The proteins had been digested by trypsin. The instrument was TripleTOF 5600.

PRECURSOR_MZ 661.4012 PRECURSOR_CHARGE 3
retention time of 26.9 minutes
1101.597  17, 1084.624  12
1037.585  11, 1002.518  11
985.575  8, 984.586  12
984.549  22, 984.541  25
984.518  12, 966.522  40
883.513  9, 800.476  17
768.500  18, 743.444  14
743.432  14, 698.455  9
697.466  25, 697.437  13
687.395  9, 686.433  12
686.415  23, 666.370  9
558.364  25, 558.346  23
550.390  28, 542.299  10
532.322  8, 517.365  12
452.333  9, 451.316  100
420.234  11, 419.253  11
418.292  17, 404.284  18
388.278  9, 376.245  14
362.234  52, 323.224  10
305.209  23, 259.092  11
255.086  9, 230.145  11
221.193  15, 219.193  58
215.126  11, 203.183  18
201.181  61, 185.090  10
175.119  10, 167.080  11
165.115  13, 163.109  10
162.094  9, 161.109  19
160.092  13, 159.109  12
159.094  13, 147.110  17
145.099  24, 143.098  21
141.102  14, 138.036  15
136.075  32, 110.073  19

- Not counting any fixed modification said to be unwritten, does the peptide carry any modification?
  Yes. Present: an iTRAQ 8-plex tag on the N-terminus and an iTRAQ 8-plex tag on K14.

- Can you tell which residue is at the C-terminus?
  Lysine, written K.

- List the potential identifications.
  * (itraq8)-GPVQGGTTVIAFVK(itraq8)	99%

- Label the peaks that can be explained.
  {"451.32": "y1", "550.39": "y2", "697.47": "y3", "768.50": "y4", "362.23": "b1", "558.36": "b3", "686.42": "b4", "743.43": "b5", "984.54": "b8-18"}

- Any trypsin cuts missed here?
  Count: 0.

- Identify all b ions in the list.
  b1, b3, b4 and b5.

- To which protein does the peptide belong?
  lactoylglutathione lyase (Ahy_A01g000788, A0A445EL39), residues 113 to 126 (not unique: other genes encoding it, 1).

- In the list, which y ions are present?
  y1, y2, y3 and y4.